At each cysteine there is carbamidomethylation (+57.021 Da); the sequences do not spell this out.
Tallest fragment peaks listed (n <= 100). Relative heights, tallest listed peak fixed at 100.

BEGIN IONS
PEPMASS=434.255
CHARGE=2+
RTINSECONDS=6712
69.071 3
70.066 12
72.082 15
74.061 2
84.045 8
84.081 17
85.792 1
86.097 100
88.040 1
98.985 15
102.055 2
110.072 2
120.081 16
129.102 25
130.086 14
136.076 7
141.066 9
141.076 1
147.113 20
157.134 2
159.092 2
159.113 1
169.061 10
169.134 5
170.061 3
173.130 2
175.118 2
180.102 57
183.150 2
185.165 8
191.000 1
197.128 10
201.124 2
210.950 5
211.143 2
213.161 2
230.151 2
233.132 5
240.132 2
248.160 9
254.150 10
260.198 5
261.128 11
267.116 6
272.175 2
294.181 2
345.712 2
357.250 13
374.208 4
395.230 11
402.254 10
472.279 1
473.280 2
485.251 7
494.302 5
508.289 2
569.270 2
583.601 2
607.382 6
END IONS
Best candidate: LM[+15.9949]IVFTK (0.99)
Chemical formula: C41H70N8O10S; Calculated monoisotopic mass: 866.4936 Da; Matched intensity: 58%; Cleavages seen: 5 of 6; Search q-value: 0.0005; Measured neutral mass: 866.495 Da; Stretches of unproven order: L1-M2
Matched peaks:
72.082 → imm(V)
74.061 → imm(T)
84.081 → imm(K-17)
86.097 → imm(L/I)
120.081 → imm(F)
129.102 → y1-18
130.086 → y1-17
147.113 → y1
185.165 → int. IV-28
197.128 → b2-64
213.161 → int. IV
230.151 → y2-18
233.132 → a2
248.160 → y2
261.128 → b2
374.208 → b3
395.230 → y3
402.254 → prec-64^2+
473.280 → b4
494.302 → y4
607.382 → y5

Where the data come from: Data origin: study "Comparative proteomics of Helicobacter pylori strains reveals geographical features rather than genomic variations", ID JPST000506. Experimental condition: organism: Helicobacter pylori. The protease used was trypsin.